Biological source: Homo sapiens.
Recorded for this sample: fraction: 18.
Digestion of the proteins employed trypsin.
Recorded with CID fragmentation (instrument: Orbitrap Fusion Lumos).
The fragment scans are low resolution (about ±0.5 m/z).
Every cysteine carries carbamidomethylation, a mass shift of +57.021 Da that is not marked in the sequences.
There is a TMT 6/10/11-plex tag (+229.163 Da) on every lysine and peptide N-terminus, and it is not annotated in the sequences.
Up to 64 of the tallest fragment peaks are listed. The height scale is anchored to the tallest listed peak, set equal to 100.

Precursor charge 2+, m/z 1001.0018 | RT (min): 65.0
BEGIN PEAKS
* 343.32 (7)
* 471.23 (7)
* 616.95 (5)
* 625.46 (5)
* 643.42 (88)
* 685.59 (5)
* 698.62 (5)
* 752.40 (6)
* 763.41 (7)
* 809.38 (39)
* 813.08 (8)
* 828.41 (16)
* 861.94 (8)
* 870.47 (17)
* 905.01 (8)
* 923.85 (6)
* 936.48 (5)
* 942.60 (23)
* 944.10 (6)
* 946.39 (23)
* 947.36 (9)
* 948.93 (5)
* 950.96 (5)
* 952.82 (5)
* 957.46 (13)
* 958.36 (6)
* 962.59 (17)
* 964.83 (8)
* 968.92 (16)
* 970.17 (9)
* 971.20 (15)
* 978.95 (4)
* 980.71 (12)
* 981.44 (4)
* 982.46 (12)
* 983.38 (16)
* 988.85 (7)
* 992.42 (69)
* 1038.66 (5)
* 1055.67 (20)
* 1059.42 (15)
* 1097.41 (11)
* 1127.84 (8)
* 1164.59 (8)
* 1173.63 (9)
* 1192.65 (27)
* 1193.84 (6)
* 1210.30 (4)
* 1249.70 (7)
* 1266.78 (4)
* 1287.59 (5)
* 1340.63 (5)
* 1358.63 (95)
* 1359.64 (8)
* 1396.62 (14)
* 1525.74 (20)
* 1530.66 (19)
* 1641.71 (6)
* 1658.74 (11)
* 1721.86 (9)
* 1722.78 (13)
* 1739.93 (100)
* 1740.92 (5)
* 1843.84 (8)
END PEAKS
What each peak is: 1739.93 (b14), 1358.63 (y12), 643.42 (b4), 992.42 (precursor-H2O++), 809.38 (y7), 1192.65 (b9), 942.60 (b7), 946.39 (y8), 1055.67 (b8), 1525.74 (b12), 1530.66 (y14), 870.47 (b14++), 828.41 (b6), 1059.42 (y9), 1396.62 (b11), 1722.78 (b14-NH3), 1658.74 (y15), 947.36 (y8 isotope), 1173.63 (y10), 1721.86 (b14-H2O), 1164.59 (a9), 1359.64 (y12 isotope), 813.08 (b13++), 1249.70 (b10), 343.32 (b1), 763.41 (b12++), 471.23 (b2), 1641.71 (y15-NH3), 752.40 (y6), 1193.84 (b9 isotope), 1740.92 (b14 isotope), 1038.66 (b8-NH3), 1287.59 (y11), 1340.63 (y12-H2O)
Peptide: LQGDANNLHGFEVDSR, probability 99%
Modified residues: only the fixed ones
Molecular formula: C82[13C]4H134N25[15N]O29
Theoretical neutral mass: 1999.9915 Da
Precursor mass error: -1.2 ppm
Intensity explained: 75%
Cleavages seen: 13 of 15
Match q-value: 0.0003
Protein: DNA-directed RNA polymerases I, II, and III subunit RPABC3 (POLR2H, P52434)
Protein's organism: Homo sapiens
Precursor neutral mass: 1999.989 Da